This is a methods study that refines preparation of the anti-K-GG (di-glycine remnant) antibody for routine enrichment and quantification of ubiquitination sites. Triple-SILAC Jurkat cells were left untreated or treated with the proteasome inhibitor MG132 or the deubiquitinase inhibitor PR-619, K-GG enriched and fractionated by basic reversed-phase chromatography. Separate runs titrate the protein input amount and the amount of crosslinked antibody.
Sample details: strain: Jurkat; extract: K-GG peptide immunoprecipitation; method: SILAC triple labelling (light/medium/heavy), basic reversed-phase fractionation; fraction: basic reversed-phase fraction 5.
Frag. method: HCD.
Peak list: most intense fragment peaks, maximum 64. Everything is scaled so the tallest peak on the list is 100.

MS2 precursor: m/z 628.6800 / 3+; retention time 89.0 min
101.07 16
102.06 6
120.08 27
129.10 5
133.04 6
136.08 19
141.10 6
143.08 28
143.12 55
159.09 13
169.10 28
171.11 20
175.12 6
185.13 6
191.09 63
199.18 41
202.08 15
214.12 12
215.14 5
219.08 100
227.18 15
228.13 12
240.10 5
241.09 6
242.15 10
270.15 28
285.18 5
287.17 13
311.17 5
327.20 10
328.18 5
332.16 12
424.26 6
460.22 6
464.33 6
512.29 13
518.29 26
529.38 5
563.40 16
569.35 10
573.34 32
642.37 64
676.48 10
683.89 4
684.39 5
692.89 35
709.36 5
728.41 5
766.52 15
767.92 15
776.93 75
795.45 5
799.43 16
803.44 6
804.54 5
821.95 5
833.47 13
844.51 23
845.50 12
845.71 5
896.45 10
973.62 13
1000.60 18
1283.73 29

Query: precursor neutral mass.
Subtract 1.00728 from the m/z and multiply the result by 3: 1883.018 Da.

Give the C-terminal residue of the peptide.
It is arginine (R).

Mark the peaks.
imm E 102.06
int(PA-28) 141.10
imm W 159.09
int(PA) 169.10
y1 175.12
a2 191.09
int(II-28) 199.18
b2 219.08
int(II) 227.18
int(PAT) 270.15
b3 332.16
y4 529.38
y10(2+) 642.37
y11-18(2+) 683.89
y11-17(2+) 684.39
y11(2+) 692.89
y12(2+) 728.41
y13-18(2+) 767.92
y13(2+) 776.93
y14(2+) 833.47
y6 844.51
y8 1000.60
y10 1283.73

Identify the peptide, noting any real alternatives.
SMLPATPWGVWEIIKR (prob. 99%)

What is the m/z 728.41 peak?
The peak at m/z 728.41 is assigned to y12(2+), which represents the last 12 residues (ATPWGVWEIIKR), charge 2+.

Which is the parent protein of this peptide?
Bifunctional methylenetetrahydrofolate dehydrogenase/cyclohydrolase, mitochondrial (MTHFD2, P13995), residues 171 to 186.

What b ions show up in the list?
b2 and b3.

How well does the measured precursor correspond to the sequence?
From the calculated m/z, 628.6782, an error of +2.9 ppm follows.